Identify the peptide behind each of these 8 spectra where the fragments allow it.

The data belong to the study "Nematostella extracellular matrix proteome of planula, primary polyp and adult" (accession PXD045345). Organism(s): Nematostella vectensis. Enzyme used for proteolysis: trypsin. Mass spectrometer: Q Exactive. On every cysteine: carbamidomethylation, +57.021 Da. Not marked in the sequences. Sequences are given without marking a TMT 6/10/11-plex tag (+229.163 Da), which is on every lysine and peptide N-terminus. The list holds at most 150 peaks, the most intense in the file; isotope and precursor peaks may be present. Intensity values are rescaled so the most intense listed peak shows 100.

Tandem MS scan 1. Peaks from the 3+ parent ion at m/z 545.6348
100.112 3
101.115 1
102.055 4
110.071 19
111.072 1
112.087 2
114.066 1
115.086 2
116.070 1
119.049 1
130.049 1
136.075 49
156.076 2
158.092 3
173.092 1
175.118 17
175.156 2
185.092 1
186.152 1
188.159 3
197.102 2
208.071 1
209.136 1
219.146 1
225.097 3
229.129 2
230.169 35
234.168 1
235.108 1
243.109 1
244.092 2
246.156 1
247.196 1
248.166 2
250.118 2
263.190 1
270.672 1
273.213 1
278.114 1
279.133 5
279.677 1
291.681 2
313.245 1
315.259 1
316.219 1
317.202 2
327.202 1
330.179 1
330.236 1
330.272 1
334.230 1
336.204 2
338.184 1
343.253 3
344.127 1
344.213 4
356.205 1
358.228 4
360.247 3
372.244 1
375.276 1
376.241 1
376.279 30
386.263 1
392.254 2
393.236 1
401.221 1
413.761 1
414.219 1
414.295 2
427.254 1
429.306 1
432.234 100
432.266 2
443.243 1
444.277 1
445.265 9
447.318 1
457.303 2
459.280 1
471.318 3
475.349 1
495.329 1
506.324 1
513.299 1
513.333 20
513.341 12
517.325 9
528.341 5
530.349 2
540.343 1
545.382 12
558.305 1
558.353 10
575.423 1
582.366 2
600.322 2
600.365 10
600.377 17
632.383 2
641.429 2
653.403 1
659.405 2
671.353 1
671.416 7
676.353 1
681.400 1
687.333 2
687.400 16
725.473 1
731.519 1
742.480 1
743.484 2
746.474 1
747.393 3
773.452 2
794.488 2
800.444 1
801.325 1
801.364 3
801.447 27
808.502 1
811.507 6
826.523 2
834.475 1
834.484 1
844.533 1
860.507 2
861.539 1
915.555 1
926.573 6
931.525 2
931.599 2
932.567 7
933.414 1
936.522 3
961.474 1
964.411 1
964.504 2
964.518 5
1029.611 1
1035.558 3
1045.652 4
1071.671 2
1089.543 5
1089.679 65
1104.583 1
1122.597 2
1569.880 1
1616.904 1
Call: QSLENYASHK (confidence 0.99)
Modified residues: only the fixed ones
Error: -0.2 ppm
Protein: Transport and Golgi organization protein 2 homolog (NEMVEDRAFT_v1g243974, A7SAI6)
Protein's organism: Nematostella vectensis
Ions assigned: 136.075 = Y immonium; 376.279 = y1+; 801.447 = b5+; 513.333 = y2+; 110.071 = H immonium; 687.400 = b4+; 558.353 = b3+; 600.365 = y3+; 445.265 = b2+; 671.416 = y4+; 102.055 = E immonium; 358.228 = b1+; 1035.558 = b7+; 336.204 = y4++; 582.366 = y3-H2O+; 291.681 = y3-H2O++; 964.504 = b6+; 530.349 = a3+; 540.343 = b3-H2O+; 834.475 = y5+; 653.403 = y4-H2O+; 330.236 = a1+; 1104.583 = b8-H2O+; 427.254 = b2-H2O+; 495.329 = y2-H2O+; 327.202 = y4-H2O++

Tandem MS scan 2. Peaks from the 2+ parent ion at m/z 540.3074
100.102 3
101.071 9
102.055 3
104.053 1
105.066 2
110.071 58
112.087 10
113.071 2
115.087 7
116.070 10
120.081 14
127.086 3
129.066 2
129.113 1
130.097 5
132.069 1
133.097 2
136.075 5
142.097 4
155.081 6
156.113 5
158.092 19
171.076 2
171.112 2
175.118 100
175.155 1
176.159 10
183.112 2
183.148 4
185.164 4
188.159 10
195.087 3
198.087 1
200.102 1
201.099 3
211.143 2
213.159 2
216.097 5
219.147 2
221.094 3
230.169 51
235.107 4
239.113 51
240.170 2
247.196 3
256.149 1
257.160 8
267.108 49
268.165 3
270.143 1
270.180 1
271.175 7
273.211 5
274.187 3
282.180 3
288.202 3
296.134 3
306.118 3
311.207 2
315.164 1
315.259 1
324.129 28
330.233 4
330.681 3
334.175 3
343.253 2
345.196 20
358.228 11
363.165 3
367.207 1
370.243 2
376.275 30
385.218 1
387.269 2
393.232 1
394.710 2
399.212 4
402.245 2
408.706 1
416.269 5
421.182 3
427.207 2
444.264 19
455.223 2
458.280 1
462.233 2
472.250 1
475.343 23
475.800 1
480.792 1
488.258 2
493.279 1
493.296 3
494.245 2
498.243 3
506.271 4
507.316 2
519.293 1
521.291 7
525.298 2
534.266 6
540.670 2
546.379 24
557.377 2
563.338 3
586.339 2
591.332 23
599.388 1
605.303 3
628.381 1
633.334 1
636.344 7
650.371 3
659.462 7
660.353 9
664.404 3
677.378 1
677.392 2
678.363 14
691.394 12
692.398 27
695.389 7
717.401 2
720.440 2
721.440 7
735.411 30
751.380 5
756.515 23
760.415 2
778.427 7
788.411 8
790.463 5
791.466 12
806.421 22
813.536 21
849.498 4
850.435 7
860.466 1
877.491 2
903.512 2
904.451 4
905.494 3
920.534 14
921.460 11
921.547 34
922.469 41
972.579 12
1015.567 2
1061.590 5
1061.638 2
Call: DVFSQVR (confidence 0.85)
Modified residues: only the fixed ones
Error: +2.6 ppm
Protein: Tetratricopeptide repeat protein 21A/21B fourth ARM domain-containing protein (NEMVEDRAFT_v1g173010, A7SPW8)
Protein's organism: Nematostella vectensis
Ions assigned: 175.118 = y1+; 230.169 = cleaved tag; 735.411 = y6+; 591.332 = b3+; 806.421 = b5+; 345.196 = b1+; 158.092 = y1-NH3+; 444.264 = b2+; 120.081 = F immonium; 678.363 = b4+; 112.087 = R-NH3 immonium; 660.353 = b4-H2O+; 101.071 = Q immonium; 257.160 = y2-NH3+; 788.411 = b5-H2O+; 636.344 = y5+; 778.427 = a5+; 416.269 = a2+; 363.165 = internal FSQ; 563.338 = a3+; 334.175 = internal VFS; 274.187 = y2+; 905.494 = b6+; 650.371 = a4+; 462.233 = internal VFSQ; 877.491 = a6+; 402.245 = y3+; 717.401 = y6-H2O+; 472.250 = y4-NH3+; 385.218 = y3-NH3+; 315.164 = internal SQV; 129.113 = R immonium

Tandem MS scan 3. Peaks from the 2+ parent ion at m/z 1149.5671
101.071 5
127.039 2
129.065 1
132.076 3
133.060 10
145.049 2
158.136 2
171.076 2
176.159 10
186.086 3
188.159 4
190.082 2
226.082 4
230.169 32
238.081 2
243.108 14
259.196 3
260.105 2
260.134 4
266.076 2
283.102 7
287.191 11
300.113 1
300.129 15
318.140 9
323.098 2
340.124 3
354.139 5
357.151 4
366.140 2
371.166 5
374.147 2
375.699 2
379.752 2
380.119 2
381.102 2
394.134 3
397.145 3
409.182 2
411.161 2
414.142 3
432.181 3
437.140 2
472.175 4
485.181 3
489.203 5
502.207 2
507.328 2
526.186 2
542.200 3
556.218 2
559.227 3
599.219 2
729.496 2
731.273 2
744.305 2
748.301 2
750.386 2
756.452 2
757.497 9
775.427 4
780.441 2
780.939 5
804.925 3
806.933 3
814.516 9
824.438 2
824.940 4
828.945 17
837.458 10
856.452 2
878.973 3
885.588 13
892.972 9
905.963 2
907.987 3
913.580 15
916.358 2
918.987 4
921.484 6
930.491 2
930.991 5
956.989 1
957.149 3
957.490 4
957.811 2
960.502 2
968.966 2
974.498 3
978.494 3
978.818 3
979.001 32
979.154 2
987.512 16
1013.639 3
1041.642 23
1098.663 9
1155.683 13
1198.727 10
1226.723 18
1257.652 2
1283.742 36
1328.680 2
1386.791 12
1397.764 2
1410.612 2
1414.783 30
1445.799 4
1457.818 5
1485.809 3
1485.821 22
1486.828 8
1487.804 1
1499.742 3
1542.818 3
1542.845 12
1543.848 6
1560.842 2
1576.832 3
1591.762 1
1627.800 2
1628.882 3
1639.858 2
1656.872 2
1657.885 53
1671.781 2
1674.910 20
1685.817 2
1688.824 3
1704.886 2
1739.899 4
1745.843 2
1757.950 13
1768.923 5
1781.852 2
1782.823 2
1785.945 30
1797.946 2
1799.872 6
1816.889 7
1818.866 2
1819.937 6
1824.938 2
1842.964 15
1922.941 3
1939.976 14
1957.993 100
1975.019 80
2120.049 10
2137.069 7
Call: unidentified

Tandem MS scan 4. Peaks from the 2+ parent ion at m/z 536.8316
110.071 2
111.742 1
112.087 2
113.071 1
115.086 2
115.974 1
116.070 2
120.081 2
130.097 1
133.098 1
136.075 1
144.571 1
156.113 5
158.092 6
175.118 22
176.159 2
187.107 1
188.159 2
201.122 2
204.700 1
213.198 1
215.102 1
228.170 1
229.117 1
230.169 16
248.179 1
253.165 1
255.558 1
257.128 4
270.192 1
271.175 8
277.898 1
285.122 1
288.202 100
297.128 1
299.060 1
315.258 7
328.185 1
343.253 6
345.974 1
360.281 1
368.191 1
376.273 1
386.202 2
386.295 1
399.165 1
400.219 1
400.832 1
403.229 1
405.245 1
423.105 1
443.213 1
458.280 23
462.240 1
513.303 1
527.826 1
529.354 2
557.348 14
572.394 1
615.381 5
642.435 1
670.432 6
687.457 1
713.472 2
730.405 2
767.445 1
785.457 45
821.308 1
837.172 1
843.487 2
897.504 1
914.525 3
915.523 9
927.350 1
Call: IDVIDLR (confidence 0.85)
Modified residues: only the fixed ones
Error: -0.4 ppm
Protein: Uncharacterized protein (NEMVEDRAFT_v1g122238, A7SL42)
Protein's organism: Nematostella vectensis
Ions assigned: 288.202 = y2+; 785.457 = b5+; 458.280 = b2+; 175.118 = y1+; 230.169 = cleaved tag; 557.348 = b3+; 271.175 = y2-NH3+; 315.258 = a1+; 343.253 = b1+; 670.432 = b4+; 158.092 = y1-NH3+; 615.381 = y5+; 201.122 = internal ID-CO; 112.087 = R-NH3 immonium; 529.354 = a3+; 730.405 = y6+; 386.202 = y3-NH3+; 270.192 = y2-H2O+; 642.435 = a4+; 229.117 = internal ID; 215.102 = internal DV; 328.185 = internal DVI; 527.826 = p-H2O++; 443.213 = internal DVID; 767.445 = b5-H2O+; 403.229 = y3+; 187.107 = internal DV-CO

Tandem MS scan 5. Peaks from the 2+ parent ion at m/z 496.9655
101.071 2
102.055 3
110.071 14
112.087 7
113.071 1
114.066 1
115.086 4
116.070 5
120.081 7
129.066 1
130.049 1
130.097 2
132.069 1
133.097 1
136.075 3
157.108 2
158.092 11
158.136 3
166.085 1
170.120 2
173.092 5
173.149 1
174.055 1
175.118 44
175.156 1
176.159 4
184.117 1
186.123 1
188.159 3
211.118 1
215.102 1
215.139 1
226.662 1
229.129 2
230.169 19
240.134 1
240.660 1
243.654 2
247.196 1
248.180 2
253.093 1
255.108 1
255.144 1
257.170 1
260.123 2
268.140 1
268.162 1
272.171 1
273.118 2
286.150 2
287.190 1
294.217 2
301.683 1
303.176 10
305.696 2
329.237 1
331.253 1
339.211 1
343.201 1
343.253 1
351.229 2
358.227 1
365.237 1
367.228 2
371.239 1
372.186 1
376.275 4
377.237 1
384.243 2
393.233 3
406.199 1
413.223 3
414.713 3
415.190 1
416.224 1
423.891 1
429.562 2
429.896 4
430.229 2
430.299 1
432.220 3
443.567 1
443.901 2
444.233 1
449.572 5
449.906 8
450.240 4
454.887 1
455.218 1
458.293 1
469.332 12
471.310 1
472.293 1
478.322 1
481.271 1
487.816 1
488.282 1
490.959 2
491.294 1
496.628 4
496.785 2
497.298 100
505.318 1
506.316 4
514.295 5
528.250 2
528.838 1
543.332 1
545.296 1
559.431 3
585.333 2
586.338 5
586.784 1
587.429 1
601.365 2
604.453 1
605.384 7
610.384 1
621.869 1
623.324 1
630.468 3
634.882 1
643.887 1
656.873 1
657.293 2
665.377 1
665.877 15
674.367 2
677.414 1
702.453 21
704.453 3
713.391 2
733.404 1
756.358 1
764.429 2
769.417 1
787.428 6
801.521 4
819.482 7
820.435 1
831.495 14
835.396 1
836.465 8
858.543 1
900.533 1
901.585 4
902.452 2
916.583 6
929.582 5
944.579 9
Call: no reliable match

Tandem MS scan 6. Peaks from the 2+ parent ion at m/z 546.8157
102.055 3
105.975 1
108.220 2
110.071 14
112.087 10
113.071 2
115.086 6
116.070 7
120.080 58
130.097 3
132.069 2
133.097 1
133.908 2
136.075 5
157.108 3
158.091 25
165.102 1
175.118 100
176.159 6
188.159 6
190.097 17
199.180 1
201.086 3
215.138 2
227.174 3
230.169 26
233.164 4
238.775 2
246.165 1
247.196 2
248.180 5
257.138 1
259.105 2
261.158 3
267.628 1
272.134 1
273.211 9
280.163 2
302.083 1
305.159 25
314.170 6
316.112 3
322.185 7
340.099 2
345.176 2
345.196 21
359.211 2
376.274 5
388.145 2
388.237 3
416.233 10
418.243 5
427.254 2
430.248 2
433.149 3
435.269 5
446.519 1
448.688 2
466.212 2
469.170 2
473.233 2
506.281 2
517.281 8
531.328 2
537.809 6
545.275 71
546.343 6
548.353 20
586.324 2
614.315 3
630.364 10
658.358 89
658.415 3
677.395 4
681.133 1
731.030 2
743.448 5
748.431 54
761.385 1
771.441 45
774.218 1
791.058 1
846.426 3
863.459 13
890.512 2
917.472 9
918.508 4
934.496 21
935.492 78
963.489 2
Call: DAELLFR (confidence 0.35)
Ions assigned: 175.118 = y1+; 658.358 = b4+; 120.080 = F immonium; 748.431 = y6+; 771.441 = b5+; 230.169 = cleaved tag; 305.159 = y2-NH3+; 158.091 = y1-NH3+; 345.196 = b1+; 630.364 = a4+; 416.233 = b2+; 112.087 = R-NH3 immonium; 517.281 = a3+; 322.185 = y2+; 314.170 = internal AEL; 537.809 = p-H2O++; 743.448 = a5+; 418.243 = y3-NH3+; 435.269 = y3+; 918.508 = b6+; 677.395 = y5+; 233.164 = internal LF-CO; 102.055 = E immonium; 201.086 = internal AE; 227.174 = internal LL; 157.108 = y1-H2O+; 388.237 = a2+; 261.158 = internal LF; 890.512 = a6+; 531.328 = y4-NH3+; 427.254 = internal AELL; 199.180 = internal LL-CO

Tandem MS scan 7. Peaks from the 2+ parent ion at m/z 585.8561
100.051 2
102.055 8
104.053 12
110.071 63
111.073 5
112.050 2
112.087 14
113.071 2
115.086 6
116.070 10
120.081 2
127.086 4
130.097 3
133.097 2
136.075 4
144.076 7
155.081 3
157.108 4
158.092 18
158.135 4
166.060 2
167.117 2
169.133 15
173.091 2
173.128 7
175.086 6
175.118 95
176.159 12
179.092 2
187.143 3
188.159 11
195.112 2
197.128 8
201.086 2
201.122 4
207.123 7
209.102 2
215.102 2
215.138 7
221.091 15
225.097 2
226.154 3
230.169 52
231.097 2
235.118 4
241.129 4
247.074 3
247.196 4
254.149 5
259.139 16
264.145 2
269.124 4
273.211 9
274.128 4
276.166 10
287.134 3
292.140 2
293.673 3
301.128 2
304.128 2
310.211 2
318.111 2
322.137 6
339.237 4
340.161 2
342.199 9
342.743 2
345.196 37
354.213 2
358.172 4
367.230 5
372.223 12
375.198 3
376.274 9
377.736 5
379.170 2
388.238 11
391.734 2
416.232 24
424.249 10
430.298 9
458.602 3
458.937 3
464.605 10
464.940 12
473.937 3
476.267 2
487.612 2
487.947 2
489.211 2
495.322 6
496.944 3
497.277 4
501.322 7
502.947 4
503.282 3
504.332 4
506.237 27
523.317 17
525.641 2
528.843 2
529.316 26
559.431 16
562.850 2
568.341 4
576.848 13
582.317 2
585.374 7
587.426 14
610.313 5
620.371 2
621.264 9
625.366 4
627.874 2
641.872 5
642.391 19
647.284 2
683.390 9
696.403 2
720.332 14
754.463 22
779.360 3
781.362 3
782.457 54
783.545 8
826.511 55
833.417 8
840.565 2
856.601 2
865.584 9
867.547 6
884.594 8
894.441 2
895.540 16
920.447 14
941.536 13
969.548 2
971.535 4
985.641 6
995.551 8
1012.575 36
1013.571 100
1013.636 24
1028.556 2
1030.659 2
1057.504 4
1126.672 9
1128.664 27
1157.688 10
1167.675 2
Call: DALGPVLTR (confidence 0.90)
Modified residues: only the fixed ones
Error: +0.5 ppm
Protein: Ig-like domain-containing protein (NEMVEDRAFT_v1g150734, A7T8Y6)
Protein's organism: Nematostella vectensis
Ions assigned: 175.118 = y1+; 826.511 = y8+; 782.457 = b6+; 230.169 = cleaved tag; 345.196 = b1+; 529.316 = b3+; 416.232 = b2+; 754.463 = a6+; 642.391 = y6+; 158.092 = y1-NH3+; 259.139 = y2-NH3+; 895.540 = b7+; 112.087 = R-NH3 immonium; 576.848 = p-H2O++; 372.223 = y3-NH3+; 388.238 = a2+; 276.166 = y2+; 683.390 = b5+; 501.322 = a3+; 867.547 = a7+; 254.149 = internal GPV; 367.230 = internal LGPV; 625.366 = y6-NH3+; 568.341 = y5-NH3+; 157.108 = y1-H2O+; 310.211 = internal PVL

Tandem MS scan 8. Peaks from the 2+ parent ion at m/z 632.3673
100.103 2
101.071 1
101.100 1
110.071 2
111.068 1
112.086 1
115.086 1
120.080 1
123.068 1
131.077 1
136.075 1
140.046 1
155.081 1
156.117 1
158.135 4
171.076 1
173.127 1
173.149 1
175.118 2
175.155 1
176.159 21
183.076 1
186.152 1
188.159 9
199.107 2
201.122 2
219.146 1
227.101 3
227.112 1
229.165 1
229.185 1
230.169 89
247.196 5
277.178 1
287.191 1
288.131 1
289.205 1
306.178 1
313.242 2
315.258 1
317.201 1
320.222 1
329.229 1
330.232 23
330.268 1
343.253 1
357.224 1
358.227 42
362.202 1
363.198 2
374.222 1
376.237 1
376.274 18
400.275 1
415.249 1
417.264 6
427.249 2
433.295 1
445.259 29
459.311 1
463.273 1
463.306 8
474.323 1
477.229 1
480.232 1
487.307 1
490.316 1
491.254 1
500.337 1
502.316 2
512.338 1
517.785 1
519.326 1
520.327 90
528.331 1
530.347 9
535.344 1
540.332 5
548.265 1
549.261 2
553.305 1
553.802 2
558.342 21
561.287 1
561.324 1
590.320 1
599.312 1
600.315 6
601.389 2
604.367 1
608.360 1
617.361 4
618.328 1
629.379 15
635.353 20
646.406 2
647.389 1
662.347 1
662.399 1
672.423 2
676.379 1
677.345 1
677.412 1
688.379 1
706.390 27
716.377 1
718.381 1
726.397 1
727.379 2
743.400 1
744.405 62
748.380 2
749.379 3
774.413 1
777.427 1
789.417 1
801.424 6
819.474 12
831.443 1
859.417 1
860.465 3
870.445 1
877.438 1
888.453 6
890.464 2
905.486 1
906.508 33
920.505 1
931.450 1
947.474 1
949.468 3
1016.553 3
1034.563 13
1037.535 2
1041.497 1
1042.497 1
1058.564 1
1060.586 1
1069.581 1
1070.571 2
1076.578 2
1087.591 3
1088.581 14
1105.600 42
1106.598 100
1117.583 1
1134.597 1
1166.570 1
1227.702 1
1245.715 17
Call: QSLADGSK (confidence 0.98)
Modified residues: only the fixed ones
Error: -2.8 ppm
Protein: Adenylate kinase 8 (NEMVEDRAFT_v1g98446, A7RYZ3)
Protein's organism: Nematostella vectensis
Ions assigned: 520.327 = y3+; 230.169 = cleaved tag; 744.405 = b5+; 358.227 = b1+; 906.508 = y7+; 445.259 = b2+; 706.390 = y5+; 330.232 = a1+; 558.342 = b3+; 635.353 = y4+; 376.274 = y1+; 629.379 = b4+; 819.474 = y6+; 530.347 = a3+; 463.306 = y2+; 888.453 = b7+; 801.424 = b6+; 417.264 = a2+; 540.332 = b3-H2O+; 860.465 = a7+; 502.316 = y3-H2O+; 427.249 = b2-H2O+; 727.379 = b5-NH3+; 201.122 = internal SL; 618.328 = y4-NH3+; 688.379 = y5-H2O+; 870.445 = b7-H2O+; 726.397 = b5-H2O+; 173.127 = internal SL-CO; 101.071 = Q immonium